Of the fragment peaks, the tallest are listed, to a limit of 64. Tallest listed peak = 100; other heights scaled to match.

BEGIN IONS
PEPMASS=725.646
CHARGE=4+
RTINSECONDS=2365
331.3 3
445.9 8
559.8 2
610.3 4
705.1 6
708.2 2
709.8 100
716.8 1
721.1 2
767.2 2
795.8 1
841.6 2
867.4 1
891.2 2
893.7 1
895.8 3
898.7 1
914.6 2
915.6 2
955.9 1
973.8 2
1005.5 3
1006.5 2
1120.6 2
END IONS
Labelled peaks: {"b7^2+": 610.3, "y3^2+": 331.3, "y16^2+": 1005.5, "b6^2+": 559.8}
Top hit: [TMT6plex]-K[TMT6plex]TSDVETM[Oxidation]SSQSALALDERK[TMT6plex]
Estimated probability: 0.90
Chemical formula: C113[13C]12H214N29[15N]3O43S | Calculated mass: 2898.5577 Da | Matched intensity: 8% | Backbone bonds with an ion: 4 of 19 | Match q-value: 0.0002 | Source protein: Microtubule-associated protein 1B (Map1b, P14873) | Organism: Mus musculus | Precursor neutral mass: 2898.555 Da | Order not shown by the fragments: K1-D4, V5-E6, M8-D17, E18-K20

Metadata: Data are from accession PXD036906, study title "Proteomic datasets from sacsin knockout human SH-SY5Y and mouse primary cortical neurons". Sample: Mus musculus. The proteins underwent trypsin digestion. Which fragmentation method? CID. MS2 resolution: low (0.5 m/z tolerance).